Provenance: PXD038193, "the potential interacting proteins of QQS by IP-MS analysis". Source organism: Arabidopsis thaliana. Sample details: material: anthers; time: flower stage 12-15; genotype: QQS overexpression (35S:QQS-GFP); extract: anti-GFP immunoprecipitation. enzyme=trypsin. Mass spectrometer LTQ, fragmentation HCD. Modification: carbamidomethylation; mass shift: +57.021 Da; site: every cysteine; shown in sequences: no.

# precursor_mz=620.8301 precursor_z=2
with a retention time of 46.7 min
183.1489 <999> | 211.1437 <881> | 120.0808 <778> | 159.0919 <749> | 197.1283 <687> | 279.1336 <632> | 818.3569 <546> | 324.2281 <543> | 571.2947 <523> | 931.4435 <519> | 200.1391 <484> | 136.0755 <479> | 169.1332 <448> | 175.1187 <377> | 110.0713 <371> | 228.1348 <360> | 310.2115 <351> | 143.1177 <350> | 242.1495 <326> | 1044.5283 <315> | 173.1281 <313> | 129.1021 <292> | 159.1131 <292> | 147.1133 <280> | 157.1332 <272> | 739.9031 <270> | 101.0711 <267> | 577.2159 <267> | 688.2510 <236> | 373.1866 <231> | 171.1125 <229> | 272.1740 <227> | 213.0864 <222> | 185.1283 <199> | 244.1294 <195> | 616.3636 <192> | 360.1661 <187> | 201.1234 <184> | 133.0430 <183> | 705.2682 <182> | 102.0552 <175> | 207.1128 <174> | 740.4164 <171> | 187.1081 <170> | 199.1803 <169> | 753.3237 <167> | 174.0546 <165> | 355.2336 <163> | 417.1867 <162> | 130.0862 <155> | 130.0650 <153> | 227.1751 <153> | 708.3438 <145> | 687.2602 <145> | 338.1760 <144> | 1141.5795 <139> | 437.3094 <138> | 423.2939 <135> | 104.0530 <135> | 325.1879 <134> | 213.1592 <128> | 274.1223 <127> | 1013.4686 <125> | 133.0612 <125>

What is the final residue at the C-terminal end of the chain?
Residue: phenylalanine (F).

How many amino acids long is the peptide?
Peptide length = 11 residues.

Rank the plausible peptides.
VPLLLQCGHGF
Estimated confidence: 0.99

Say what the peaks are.
101.07 = immonium Q; 110.07 = immonium H; 120.08 = immonium F; 133.04 = immonium C(cam); 169.13 = a2; 197.13 = b2; 310.21 = b3; 324.23 = internal PLL; 355.23 = internal LLQ; 360.17 = y3; 417.19 = y4; 423.29 = b4; 437.31 = internal PLLL; 571.29 = y10 2+; 577.22 = y5; 688.25 = y6-NH3; 705.27 = y6; 818.36 = y7; 931.44 = y8; 1044.53 = y9; 1141.58 = y10

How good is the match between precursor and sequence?
The theoretical m/z is 620.8290, which gives an error of +1.8 ppm.

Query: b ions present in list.
b2, b3 and b4.

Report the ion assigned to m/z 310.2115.
m/z 310.2115 is labelled b3, which refers to the first 3 residues (VPL), charge 1+.